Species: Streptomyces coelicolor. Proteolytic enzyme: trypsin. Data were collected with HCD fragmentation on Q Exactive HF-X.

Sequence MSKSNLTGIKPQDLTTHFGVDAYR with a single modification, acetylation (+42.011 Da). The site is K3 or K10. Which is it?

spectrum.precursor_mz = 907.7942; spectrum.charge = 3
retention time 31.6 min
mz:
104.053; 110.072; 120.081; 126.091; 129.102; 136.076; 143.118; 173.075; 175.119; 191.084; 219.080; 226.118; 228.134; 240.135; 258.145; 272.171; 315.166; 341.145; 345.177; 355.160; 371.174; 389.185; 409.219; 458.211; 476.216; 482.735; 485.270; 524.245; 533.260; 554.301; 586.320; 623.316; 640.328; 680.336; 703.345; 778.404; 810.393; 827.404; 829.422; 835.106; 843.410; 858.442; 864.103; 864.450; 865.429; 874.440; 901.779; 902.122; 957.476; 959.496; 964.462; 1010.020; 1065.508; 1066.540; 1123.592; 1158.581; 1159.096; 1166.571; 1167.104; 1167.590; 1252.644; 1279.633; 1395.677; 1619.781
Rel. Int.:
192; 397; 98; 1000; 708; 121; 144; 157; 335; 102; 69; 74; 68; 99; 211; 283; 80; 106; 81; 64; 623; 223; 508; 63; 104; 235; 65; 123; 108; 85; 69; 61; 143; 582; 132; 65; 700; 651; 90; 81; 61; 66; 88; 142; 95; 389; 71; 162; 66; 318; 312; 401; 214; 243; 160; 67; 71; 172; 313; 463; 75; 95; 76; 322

With the modification at K3, the peptide reads MSK(+42.01)SNLTGIKPQDLTTHFGVDAYR. Compatible with y15++ at 874.440, y17++ at 959.496 and y18++ at 1010.020: K3. Not compatible: K10.

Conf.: 0.99
Fragment matches:
m/z 104.053: immonium M
m/z 110.072: immonium H
m/z 120.081: immonium F
m/z 126.091: immonium K(ac)-NH3
m/z 136.076: immonium Y
m/z 143.118: immonium K(ac)
m/z 175.119: y1
m/z 191.084: a2
m/z 219.080: b2
m/z 226.118: internal PQ
m/z 228.134: internal NL
m/z 240.135: internal SK(+42.01)-H2O
m/z 258.145: internal SK(+42.01)
m/z 315.166: internal SNL
m/z 341.145: internal PQD
m/z 345.177: internal SK(+42.01)S
m/z 371.174: b3-H2O
m/z 389.185: b3
m/z 409.219: y3
m/z 458.211: b4-H2O
m/z 476.216: b4
m/z 482.735: y8++
m/z 485.270: internal K(+42.01)SNL
m/z 524.245: y4
m/z 533.260: y9++
m/z 623.316: y5
m/z 640.328: y11++
m/z 680.336: y6
m/z 703.345: b6
m/z 778.404: b14++
m/z 810.393: y14++
m/z 827.404: y7
m/z 835.106: y22+++
m/z 843.410: b8-H2O
m/z 865.429: y15-H2O++
m/z 874.440: y15++
m/z 901.779: precursor-H2O+++
m/z 902.122: precursor-NH3+++
m/z 957.476: b9-NH3
m/z 959.496: y17++
m/z 964.462: y8
m/z 1010.020: y18++
m/z 1065.508: y9
m/z 1123.592: y20++
m/z 1158.581: y21-NH3++
m/z 1166.571: y10
m/z 1167.104: y21++
m/z 1279.633: y11
m/z 1619.781: y14